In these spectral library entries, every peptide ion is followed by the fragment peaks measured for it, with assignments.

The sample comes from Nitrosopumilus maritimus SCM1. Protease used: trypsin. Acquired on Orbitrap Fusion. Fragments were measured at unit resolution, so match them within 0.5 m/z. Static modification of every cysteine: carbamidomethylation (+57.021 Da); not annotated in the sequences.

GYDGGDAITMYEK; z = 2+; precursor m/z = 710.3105
<peaks>
* 129.18/45 = y1-H2O
* 136.07/356 = Y immonium
* 147.13/69 = y1
* 173.09/53
* 187.16/67
* 193.13/1000 = a2
* 194.12/105
* 199.18/257
* 221.07/278 = b2
* 227.21/568
* 228.20/70
* 233.14/130
* 258.16/50 = y2-H2O
* 261.09/52
* 262.13/51
* 276.21/109 = y2
* 279.14/68
* 326.33/64
* 336.17/118 = b3
* 345.14/76
* 376.17/41 = b4-NH3
* 416.18/51
* 422.24/41
* 439.24/178 = y3
* 529.23/48
* 547.29/176 = b6-H2O
* 547.77/366
* 548.30/277
* 570.32/161 = y4
* 571.32/45 = y4 13C
* 597.34/66
* 597.78/43
* 630.25/41
* 648.33/58
* 667.39/77
* 671.38/445 = y5
* 672.34/115 = y5 13C
* 719.40/93
* 720.44/47
* 784.49/191 = y6
* 785.54/79 = y6 13C
* 834.46/176
* 835.44/50
* 855.51/189 = y7
* 856.49/104 = y7 13C
* 954.54/73
* 970.50/137 = y8
* 971.54/62 = y8 13C
* 997.48/141
* 998.56/42
* 1027.53/125 = y9
* 1028.58/94 = y9 13C
* 1084.56/393 = y10
* 1085.57/225 = y10 13C
* 1094.55/734
* 1095.05/60
* 1095.57/262
* 1158.59/71
* 1192.63/43
* 1193.74/89
* 1194.56/43
* 1199.59/490 = y11
* 1200.58/356 = y11 13C
* 1206.71/77
</peaks>
Match probability: 99%

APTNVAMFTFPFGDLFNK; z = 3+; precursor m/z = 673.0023
<peaks>
* 175.10/81
* 185.17/202
* 187.10/84
* 203.12/73
* 213.17/125
* 215.13/95
* 217.17/145
* 221.14/72
* 231.15/85
* 244.12/90 = y2-NH3
* 245.06/78
* 261.21/107 = y2
* 283.15/74
* 384.13/69 = b4
* 412.21/143
* 417.23/139
* 433.29/102
* 455.25/69 = a5
* 458.24/172 = b9-H2O 2+
* 469.28/584 = y8 2+
* 469.75/184
* 470.28/84
* 483.29/196 = b5
* 484.24/91
* 510.34/94
* 521.32/81 = y4
* 530.21/95
* 542.94/69 = y9 2+
* 554.27/127 = b6
* 637.41/74
* 644.39/94
* 668.25/105
* 677.34/83
* 685.36/205 = b7
* 693.37/276 = y6
* 694.32/105 = y6 13C
* 730.46/123
* 737.37/74
* 758.44/160
* 774.25/106
* 831.49/113
* 832.44/145 = b8
* 834.41/72
* 840.47/318 = y7
* 841.43/172 = y7 13C
* 844.42/82
* 845.52/79
* 857.56/80
* 860.48/86
* 887.51/68
* 901.84/99
* 902.48/90
* 905.49/73
* 915.47/247 = b9-H2O
* 915.96/90
* 916.49/221
* 920.46/70 = y8-NH3
* 933.45/98 = b9
* 937.51/1000 = y8
* 938.49/375 = y8 13C
* 939.52/72
* 979.50/82
* 1132.59/79
* 1141.57/101
</peaks>
Match probability: 99%